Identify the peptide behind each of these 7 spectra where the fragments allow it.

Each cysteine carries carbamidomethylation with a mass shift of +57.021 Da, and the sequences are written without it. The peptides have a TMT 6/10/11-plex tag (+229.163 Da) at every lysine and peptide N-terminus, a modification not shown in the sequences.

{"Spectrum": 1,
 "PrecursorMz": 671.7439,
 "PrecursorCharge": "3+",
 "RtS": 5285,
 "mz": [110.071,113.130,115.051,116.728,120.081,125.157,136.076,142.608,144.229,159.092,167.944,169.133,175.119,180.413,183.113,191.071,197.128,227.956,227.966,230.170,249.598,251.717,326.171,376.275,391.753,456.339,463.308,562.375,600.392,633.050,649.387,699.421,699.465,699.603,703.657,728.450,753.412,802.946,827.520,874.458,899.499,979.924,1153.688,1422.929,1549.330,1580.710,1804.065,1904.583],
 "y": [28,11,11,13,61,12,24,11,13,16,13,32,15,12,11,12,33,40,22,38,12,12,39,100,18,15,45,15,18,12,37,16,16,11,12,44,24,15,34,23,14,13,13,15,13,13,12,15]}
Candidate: no peptide assigned

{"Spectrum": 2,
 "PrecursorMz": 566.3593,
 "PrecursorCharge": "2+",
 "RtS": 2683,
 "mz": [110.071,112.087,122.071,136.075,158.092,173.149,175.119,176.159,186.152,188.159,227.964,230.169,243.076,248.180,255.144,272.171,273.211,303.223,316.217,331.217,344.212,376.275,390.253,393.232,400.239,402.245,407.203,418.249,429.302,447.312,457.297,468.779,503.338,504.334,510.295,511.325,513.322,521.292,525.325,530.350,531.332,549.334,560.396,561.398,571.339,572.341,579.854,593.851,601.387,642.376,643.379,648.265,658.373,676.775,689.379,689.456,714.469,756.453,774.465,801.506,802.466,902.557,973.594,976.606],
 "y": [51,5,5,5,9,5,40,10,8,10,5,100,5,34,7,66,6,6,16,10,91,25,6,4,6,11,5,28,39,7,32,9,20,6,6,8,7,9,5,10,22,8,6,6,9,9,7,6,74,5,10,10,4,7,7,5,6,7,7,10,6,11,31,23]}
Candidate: TSLPGAK 95%
Matched peaks: y1 (376.28), y2 (447.31), y3 (504.33), y4 (601.39), y5 (714.47), y6 (801.51), b1 (331.22), b2 (418.25), b3 (531.33), y2-H2O (429.30), b2-H2O (400.24), b3-H2O (513.32), a1 (303.22), a2 (390.25), a3 (503.34), whole tag (230.17)

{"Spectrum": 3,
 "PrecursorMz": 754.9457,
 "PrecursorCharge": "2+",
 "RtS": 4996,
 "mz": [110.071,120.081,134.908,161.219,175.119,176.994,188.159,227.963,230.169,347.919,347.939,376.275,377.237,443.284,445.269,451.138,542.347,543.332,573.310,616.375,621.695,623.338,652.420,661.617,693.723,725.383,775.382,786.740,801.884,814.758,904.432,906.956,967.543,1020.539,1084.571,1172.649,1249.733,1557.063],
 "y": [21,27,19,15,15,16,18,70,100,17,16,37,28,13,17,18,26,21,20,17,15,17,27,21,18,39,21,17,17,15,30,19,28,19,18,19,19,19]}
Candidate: VNVWEYIK 70%
Matched peaks: y1 (376.28), y3 (652.42), y5 (967.54), b2 (443.28), b3 (542.35), b6 (1020.54), whole tag (230.17)

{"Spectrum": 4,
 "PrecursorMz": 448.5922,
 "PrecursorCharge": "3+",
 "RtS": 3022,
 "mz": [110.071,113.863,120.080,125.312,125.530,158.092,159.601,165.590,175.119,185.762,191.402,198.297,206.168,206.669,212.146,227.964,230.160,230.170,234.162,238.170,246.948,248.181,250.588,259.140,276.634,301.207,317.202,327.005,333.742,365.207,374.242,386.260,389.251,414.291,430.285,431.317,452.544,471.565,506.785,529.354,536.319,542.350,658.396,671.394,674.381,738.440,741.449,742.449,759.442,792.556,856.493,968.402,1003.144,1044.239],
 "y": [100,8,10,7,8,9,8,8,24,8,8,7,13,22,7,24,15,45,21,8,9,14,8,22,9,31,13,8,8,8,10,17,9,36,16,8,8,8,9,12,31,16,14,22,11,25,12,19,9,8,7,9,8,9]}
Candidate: ALQEHFITR 95%
Matched peaks: y1 (175.12), y3 (389.25), y4 (536.32), b1 (301.21), b2 (414.29), b3 (542.35), b4 (671.39), y1-NH3 (158.09), y2-NH3 (259.14), H immonium (110.07), F immonium (120.08), whole tag (230.17)

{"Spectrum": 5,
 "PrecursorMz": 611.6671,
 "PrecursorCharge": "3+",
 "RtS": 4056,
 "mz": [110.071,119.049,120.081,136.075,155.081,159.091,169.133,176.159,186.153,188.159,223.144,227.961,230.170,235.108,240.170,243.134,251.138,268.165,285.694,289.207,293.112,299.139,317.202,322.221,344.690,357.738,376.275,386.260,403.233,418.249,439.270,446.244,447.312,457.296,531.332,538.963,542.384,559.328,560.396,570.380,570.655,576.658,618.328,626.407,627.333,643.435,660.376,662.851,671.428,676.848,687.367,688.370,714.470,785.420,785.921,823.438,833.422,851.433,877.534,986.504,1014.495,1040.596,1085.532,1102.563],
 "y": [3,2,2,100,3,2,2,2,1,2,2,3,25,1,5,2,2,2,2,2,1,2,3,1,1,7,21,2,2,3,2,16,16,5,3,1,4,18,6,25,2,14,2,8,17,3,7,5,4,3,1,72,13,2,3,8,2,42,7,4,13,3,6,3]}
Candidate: QIVTM(ox)NPASDLSRR 30%
Matched peaks: y3 (418.25), y4 (531.33), b3 (570.38), b4 (671.43), a3 (542.38), a4 (643.44), whole tag (230.17)

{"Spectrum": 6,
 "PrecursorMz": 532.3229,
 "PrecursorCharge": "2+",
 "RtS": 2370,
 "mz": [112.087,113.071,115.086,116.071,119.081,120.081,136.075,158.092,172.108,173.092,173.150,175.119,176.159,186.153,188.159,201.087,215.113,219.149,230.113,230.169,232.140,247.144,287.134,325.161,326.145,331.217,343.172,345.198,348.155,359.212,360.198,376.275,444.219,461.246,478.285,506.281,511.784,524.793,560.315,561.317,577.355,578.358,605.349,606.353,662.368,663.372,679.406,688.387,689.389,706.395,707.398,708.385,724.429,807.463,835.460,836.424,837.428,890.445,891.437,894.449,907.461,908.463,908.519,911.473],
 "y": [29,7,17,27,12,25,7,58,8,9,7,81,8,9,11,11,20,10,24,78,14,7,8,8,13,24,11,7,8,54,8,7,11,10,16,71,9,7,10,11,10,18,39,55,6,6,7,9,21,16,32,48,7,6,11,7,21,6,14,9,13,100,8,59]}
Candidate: no reliable match

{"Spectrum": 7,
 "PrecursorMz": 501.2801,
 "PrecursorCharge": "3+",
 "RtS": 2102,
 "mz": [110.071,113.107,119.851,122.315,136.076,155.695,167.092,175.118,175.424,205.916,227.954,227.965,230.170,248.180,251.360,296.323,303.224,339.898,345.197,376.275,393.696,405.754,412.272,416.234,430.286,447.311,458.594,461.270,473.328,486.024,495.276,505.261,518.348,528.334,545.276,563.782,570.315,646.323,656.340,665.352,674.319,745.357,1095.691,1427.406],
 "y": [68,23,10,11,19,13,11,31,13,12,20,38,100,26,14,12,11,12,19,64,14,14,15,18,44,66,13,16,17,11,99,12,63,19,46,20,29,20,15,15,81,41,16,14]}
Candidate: no peptide assigned

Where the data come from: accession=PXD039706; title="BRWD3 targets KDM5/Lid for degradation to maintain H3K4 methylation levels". Taxonomy: Drosophila melanogaster. The study asks how the Cul4-DDB1 substrate receptor BRWD3 controls H3K4 methylation in Drosophila. Anti-HA immunoprecipitates from embryos expressing BRWD3-HA and from Oregon-R control embryos (three biological replicates each) were TMT-labelled, pooled and analysed together to find BRWD3 interactors. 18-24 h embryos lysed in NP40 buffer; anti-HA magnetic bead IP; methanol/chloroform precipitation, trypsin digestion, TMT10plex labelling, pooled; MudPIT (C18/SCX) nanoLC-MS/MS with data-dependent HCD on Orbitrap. The sample: material: embryos; time: 18-24 h after egg laying; extract: anti-HA immunoprecipitation; mixed conditions: BRWD3-HA IP and Oregon-R control IP, 3 replicates each. The digestion used trypsin. Acquisition: HCD on Orbitrap Fusion.